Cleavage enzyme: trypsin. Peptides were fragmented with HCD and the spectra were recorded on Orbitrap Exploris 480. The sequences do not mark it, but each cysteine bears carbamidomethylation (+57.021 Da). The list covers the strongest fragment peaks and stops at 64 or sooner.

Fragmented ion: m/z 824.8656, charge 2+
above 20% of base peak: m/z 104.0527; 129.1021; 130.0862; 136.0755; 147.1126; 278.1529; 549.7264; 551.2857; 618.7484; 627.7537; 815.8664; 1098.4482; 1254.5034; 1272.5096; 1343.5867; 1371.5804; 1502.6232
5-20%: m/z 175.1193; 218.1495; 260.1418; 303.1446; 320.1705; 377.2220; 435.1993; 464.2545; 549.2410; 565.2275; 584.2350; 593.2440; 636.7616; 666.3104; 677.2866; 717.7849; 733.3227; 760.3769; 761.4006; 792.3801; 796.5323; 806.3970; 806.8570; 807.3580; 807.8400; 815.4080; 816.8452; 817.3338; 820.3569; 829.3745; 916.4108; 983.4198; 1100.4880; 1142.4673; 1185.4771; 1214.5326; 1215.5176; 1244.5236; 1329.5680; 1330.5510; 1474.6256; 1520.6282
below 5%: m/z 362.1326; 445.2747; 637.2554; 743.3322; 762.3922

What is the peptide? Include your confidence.
YRDNPSSYDSSVMK, high, 99%

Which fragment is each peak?
104.0527	Imm-M
129.1021	y1-H2O
130.0862	y1-NH3
136.0755	Imm-Y
147.1126	y1
260.1418	y2-H2O
278.1529	y2
303.1446	b2-NH3
320.1705	b2
377.2220	y3
435.1993	b3
464.2545	y4
549.2410	b4
549.7264	b9 2+
551.2857	y5
584.2350	b10-H2O 2+
593.2440	b10 2+
627.7537	b11-H2O 2+
636.7616	b11 2+
666.3104	y6
677.2866	b12-H2O 2+
733.3227	b6
743.3322	y13 2+
815.8664	precursor-H2O 2+
820.3569	b7
829.3745	y7
916.4108	y8
983.4198	b8
1098.4482	b9
1100.4880	y10
1185.4771	b10
1214.5326	y11
1244.5236	a11
1254.5034	b11-H2O
1272.5096	b11
1329.5680	y12
1343.5867	a12
1371.5804	b12
1474.6256	a13
1502.6232	b13

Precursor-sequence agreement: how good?
The error is -2.0 ppm relative to the theoretical m/z of 824.8672.

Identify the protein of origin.
TlpA family protein disulfide reductase (DW712_17270, A0A414L5C7, Bacteroides intestinalis), residues 446 to 459 (other genes whose proteins hold it: 4).

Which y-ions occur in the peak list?
y1, y2, y3, y4, y5, y6, y7, y8, y10, y11, y12 and y13.